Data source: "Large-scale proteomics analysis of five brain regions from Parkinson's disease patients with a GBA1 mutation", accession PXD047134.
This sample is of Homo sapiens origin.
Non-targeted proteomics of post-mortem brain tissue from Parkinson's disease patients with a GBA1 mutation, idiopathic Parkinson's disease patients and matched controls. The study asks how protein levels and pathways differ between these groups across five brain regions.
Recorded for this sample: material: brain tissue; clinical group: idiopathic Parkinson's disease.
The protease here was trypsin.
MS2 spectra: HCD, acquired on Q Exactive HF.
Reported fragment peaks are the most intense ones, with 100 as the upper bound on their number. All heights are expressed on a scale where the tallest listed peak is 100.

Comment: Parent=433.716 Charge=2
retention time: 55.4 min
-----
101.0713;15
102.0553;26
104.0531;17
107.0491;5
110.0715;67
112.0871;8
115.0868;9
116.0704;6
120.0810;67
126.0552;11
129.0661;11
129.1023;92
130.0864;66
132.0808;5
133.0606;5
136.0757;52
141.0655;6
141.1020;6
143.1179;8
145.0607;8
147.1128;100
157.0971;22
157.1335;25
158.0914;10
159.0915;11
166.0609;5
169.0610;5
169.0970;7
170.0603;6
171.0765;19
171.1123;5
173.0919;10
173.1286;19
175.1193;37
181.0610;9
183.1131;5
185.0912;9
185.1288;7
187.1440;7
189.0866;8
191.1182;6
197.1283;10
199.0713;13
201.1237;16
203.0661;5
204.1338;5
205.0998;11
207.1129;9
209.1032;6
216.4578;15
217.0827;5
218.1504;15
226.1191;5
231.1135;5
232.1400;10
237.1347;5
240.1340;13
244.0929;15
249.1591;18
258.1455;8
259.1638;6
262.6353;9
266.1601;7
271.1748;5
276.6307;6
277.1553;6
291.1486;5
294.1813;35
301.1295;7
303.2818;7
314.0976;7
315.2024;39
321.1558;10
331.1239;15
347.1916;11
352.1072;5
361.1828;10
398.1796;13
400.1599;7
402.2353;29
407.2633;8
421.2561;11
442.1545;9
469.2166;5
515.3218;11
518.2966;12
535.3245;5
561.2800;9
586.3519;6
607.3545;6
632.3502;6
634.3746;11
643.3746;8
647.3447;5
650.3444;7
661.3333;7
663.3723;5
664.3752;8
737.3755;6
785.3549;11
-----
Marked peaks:
- imm. Q, 101.0713
- a1, 102.0553
- imm. F, 120.0810
- y1-H2O, 129.1023
- y1-NH3, 130.0864
- y1, 147.1128
- a2, 189.0866
- b2-H2O, 199.0713
- b2, 217.0827
- y2-NH3, 277.1553
- y2, 294.1813
- b3-H2O, 314.0976
- internal-SDQ, 331.1239
- y3, 407.2633
- b4-H2O, 442.1545
- y4-NH3, 518.2966
- y4, 535.3245
- y5-H2O, 632.3502
- y5, 650.3444
- y6, 737.3755
ID: ESDQLFK [near certain, 99%]
Modifications: none
Formula: C38H59N9O14
Share of listed intensity explained: 36%
Bond coverage: 6 of 6
From protein: Tetratricopeptide repeat protein 39C (TTC39C, Q8N584)
Position in protein: 47-53
Residues whose order the peaks leave open: none